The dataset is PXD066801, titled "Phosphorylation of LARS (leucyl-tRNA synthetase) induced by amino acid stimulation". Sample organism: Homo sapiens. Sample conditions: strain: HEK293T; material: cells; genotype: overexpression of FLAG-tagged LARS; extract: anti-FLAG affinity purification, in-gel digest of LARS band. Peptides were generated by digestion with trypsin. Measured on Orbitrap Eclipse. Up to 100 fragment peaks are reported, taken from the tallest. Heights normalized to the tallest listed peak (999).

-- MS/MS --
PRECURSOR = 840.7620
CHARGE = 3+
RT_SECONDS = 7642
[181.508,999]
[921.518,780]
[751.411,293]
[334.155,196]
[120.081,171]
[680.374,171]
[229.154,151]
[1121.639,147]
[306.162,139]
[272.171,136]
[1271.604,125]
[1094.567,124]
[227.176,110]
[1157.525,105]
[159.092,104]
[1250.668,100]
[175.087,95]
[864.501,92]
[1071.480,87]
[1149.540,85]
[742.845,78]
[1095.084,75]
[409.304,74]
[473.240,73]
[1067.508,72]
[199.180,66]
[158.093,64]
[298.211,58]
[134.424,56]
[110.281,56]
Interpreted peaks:
imm(F): 120.081
y1-NH3: 158.093
imm(W): 159.092
a2: 306.162
b2: 334.155
y5: 680.374
y6: 751.411
y7: 864.501
y8: 921.518
y10: 1121.639
b9: 1157.525
y11: 1250.668
Possible identities: {"FWLADC[Carbamidomethyl]HQVLETVGLATQLYR": 0.90}
PTMs: carbamidomethylation on C6
Formula: C115H174N30O32S
Monoisotopic mass: 2519.2631 Da
Intensity explained: 48%
Cleavages seen: 8 of 20
Protein match: Ankyrin-3 (ANK3, Q12955)
Taxon: Homo sapiens